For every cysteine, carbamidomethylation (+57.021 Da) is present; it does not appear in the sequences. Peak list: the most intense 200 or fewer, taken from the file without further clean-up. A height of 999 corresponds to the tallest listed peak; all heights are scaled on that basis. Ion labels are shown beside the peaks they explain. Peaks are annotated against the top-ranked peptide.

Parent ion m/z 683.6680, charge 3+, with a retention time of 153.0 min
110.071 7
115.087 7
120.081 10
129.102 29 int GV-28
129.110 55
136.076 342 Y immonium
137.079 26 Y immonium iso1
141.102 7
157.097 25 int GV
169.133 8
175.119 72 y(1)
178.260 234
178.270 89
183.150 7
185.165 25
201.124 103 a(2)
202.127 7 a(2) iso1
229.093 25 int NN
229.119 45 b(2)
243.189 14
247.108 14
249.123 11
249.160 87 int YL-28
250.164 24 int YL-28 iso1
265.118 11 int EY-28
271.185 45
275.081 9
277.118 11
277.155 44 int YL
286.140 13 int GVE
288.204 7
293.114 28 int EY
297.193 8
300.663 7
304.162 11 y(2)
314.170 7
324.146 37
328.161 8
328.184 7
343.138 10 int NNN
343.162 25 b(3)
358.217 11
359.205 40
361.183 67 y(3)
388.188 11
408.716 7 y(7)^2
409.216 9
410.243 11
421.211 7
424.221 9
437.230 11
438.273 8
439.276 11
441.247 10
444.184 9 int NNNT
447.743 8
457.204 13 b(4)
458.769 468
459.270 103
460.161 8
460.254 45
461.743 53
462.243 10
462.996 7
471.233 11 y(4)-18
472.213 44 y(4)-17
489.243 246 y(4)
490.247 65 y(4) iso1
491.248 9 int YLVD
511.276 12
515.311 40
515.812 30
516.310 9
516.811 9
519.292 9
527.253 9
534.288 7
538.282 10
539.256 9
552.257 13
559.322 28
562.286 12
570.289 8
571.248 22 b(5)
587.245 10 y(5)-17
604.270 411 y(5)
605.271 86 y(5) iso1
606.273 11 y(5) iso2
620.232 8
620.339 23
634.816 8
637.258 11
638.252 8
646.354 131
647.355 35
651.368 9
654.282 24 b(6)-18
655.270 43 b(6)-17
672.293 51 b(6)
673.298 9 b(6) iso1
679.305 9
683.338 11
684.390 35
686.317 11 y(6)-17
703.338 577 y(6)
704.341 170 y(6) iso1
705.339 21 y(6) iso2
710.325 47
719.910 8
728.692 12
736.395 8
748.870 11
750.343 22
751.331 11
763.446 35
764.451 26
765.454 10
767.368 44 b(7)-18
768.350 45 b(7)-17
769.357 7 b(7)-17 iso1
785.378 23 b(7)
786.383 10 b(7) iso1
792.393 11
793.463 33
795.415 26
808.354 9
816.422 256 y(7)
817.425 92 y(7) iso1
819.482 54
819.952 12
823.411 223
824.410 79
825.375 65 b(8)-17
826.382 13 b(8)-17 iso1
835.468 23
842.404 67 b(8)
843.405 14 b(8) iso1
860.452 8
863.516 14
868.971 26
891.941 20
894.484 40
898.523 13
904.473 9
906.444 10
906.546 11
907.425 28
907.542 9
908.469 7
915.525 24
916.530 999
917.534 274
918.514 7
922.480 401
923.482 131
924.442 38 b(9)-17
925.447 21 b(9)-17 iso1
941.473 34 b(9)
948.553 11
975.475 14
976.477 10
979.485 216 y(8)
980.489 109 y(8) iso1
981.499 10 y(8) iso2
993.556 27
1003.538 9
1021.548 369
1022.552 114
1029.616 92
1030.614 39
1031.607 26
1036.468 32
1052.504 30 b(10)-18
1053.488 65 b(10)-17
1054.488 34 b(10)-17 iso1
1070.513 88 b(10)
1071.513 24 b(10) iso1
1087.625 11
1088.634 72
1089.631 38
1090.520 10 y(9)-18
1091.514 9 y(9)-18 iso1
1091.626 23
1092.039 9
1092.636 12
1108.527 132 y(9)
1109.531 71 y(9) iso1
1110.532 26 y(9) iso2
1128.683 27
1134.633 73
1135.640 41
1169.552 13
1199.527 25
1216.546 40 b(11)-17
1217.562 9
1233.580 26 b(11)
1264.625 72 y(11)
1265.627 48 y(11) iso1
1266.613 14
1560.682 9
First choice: DLNNNTIGVEYLVDQGER, 99%
PTMs: none; Molecular formula: C86H137N25O33; Error: +0.5 ppm; Intensity explained: 44%; Protein match: Outer membrane protein assembly factor BamA (omp1, Q2K8Y0); Protein positions: 342-359; Precursor neutral mass: 2047.982 Da

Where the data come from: Origin (species): Rhizobium etli CFN 42. The sample: strain: CFN42; material: free-living cells; setting: free-living culture; time: 6 h growth; medium: minimal medium with ammonium chloride and succinate. Proteolysis: trypsin. MS/MS on LTQ, fragmentation by HCD.